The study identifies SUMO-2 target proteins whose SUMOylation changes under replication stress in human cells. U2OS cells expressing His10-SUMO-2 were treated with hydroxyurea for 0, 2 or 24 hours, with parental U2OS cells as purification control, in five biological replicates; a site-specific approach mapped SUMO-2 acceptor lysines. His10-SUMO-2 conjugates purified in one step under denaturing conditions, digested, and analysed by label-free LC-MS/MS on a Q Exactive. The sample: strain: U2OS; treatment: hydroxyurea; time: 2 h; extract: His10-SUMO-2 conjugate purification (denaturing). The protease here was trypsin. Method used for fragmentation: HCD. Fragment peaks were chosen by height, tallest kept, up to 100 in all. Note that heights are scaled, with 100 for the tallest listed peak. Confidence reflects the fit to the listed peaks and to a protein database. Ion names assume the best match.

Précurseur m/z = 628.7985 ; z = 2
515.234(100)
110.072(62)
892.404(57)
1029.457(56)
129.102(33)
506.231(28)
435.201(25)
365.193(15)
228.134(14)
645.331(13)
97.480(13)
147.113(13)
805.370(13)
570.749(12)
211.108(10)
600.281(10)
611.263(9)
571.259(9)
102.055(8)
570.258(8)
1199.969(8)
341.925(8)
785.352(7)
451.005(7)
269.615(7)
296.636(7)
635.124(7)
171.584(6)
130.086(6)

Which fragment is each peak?
immonium H = 110.072, y1-H2O = 129.102, y1-NH3 = 130.086, y1 = 147.113, b2-NH3 = 211.108, b2 = 228.134, b3 = 365.193, y3 = 435.201, y8-H2O++ = 506.231, y8++ = 515.234, y9-H2O++ = 570.258, y9-NH3++ = 570.749, y6 = 805.370, y7 = 892.404, y8 = 1029.457

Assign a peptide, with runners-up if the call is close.
VQHSC(+57.02)PIC(+57.02)QK [0.99]

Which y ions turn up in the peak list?
y1, y3, y6, y7 and y8.

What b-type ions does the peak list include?
b2 and b3.

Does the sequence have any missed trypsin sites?
It has none.